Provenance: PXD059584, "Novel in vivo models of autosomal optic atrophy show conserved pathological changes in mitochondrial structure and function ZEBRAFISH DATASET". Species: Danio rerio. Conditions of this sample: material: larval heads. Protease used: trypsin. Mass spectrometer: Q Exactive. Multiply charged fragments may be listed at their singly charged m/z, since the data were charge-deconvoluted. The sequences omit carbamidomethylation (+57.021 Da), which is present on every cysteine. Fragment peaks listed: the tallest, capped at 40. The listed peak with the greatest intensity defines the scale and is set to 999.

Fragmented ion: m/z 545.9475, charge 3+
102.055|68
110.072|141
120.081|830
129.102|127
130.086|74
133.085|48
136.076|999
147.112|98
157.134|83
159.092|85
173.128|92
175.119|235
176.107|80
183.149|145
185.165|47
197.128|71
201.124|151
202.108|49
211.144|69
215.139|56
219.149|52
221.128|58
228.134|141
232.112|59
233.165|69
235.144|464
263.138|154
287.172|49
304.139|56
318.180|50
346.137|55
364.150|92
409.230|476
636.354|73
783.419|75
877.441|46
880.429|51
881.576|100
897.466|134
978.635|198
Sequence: YVFTDINFNIPHR
Match probability: 99%
Next best: nothing close
Mods: none | Formula: C77H110N20O20 | Precursor error: +0.1 ppm | Matched intensity: 69% | Bond coverage: 6 of 12 | Species: Danio rerio | Order not shown by the fragments: Y1-V2, F3-I6, N9-I10, P11-H12
Marked peaks: H immonium 110.072; F immonium 120.081; Y immonium 136.076; y1 175.119; internal IP-28 183.149; internal IP 211.144; internal IN 228.134; a2 235.144; b2 263.138; internal FTD-18 346.137; internal FTD 364.150; y3 409.230; y5 636.354; y6 783.419; y7-17 880.429; y7 897.466